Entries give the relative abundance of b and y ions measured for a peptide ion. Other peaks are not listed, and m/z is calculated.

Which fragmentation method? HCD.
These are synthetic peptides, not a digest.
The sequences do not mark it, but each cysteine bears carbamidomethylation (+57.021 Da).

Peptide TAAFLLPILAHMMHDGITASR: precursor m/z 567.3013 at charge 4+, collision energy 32
173.092/0.550 (b2)
175.119/0.020 (y1)
244.129/0.210 (b3)
391.198/0.040 (b4)
428.717/0.040 (y8^2)
434.236/0.090 (y4)
480.568/0.010 (y13^3)
494.237/0.010 (y9^2)
504.282/0.020 (b5)
518.262/0.020 (y14^3)
547.320/0.010 (y5)
550.613/0.520 (y15^3)
559.758/0.030 (y10^2)
588.308/0.130 (y16^3)
604.341/0.150 (y6)
617.366/0.010 (b6)
628.287/0.150 (y11^2)
663.806/0.160 (y12^2)
719.368/0.080 (y7)
720.348/0.340 (y13^2)
776.890/0.100 (y14^2)
825.416/1.000 (y15^2)
856.427/0.080 (y8)
881.958/0.120 (y16^2)
938.500/0.050 (y17^2)
987.468/0.090 (y9)
1118.508/0.070 (y10)
1255.567/0.040 (y11)
1326.604/0.020 (y12)

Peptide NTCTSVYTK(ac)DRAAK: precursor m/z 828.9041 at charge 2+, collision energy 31
147.113/0.100 (y1)
216.098/0.220 (b2)
289.187/0.030 (y3)
376.129/0.130 (b3)
445.288/0.200 (y4)
477.176/0.040 (b4)
560.315/0.150 (y5)
564.208/0.030 (b5)
641.344/0.040 (y11^2)
721.359/0.230 (y12^2)
730.421/0.180 (y6)
771.883/0.160 (y13^2)
831.468/0.450 (y7)
994.532/1.000 (y8)
1093.600/0.310 (y9)
1180.632/0.560 (y10)
1281.680/0.460 (y11)
1441.710/0.250 (y12)
1510.695/0.030 (b13)

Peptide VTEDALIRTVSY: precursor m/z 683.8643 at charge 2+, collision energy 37
182.081/0.720 (y1)
201.123/0.650 (b2)
269.113/0.640 (y2)
330.166/0.020 (b3)
426.253/0.010 (y7^2)
445.193/0.080 (b4)
449.753/0.030 (b8^2)
469.229/0.010 (y4)
500.277/0.010 (b9^2)
516.230/0.070 (b5)
625.330/0.710 (y5)
629.314/0.050 (b6)
738.414/0.850 (y6)
851.499/0.700 (y7)
898.499/0.160 (b8)
922.536/1.000 (y8)
999.547/0.160 (b9)
1037.563/0.800 (y9)
1098.615/0.060 (b10)
1166.605/0.710 (y10)
1185.647/0.020 (b11)
1267.653/0.310 (y11)

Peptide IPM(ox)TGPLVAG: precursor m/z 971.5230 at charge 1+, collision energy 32
211.144/0.631 (b2)
246.145/0.179 (y3)
358.180/0.214 (b3)
456.282/0.774 (y5)
459.227/0.405 (b4)
513.303/0.226 (y6)
516.249/0.750 (b5)
613.301/0.976 (b6)
614.351/0.322 (y7)
726.385/0.583 (b7)
825.454/1.000 (b8)
858.439/0.964 (y9)
896.491/0.369 (b9)

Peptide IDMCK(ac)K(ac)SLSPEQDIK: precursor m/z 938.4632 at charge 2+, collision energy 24
147.113/0.100 (y1)
229.118/0.020 (b2)
260.197/0.120 (y2)
360.159/0.020 (b3)
375.224/0.110 (y3)
503.282/0.090 (y4)
520.189/0.060 (b4)
678.872/0.050 (y11^2)
690.295/0.140 (b5)
729.378/1.000 (y6)
758.887/0.290 (y12^2)
808.868/0.030 (b13^2)
816.410/0.950 (y7)
824.408/0.210 (y13^2)
860.400/0.330 (b6)
947.432/0.180 (b7)
1016.526/0.870 (y9)
1060.517/0.170 (b8)
1147.549/0.210 (b9)
1186.631/0.490 (y10)
1356.737/0.160 (y11)
1616.729/0.020 (b13)

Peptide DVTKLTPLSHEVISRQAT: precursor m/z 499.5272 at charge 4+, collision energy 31
120.066/0.250 (y1)
191.103/0.020 (y2)
215.103/0.260 (b2)
316.150/0.050 (b3)
329.692/0.050 (b6^2)
378.219/0.020 (b7^2)
440.910/0.030 (b12^3)
446.577/0.210 (y12^3)
475.262/0.080 (y4)
480.260/0.020 (y13^3)
520.778/0.110 (y9^2)
546.806/0.030 (b10^2)
557.329/0.160 (b5)
559.649/0.020 (b15^3)
560.653/0.060 (y15^3)
562.294/0.410 (y5)
564.294/0.360 (y10^2)
594.335/0.310 (y16^3)
602.335/0.110 (b16^3)
611.327/0.150 (b11^2)
620.836/0.180 (y11^2)
626.014/0.070 (b17^3)
627.358/0.030 (y17^3)
658.377/0.160 (b6)
660.862/0.190 (b12^2)
669.362/1.000 (y12^2)
675.378/0.310 (y6)
717.404/0.040 (b13^2)
719.886/0.200 (y13^2)
774.447/0.190 (y7)
776.428/0.270 (y14^2)
903.489/0.160 (y8)
1040.548/0.050 (y9)
1127.580/0.050 (y10)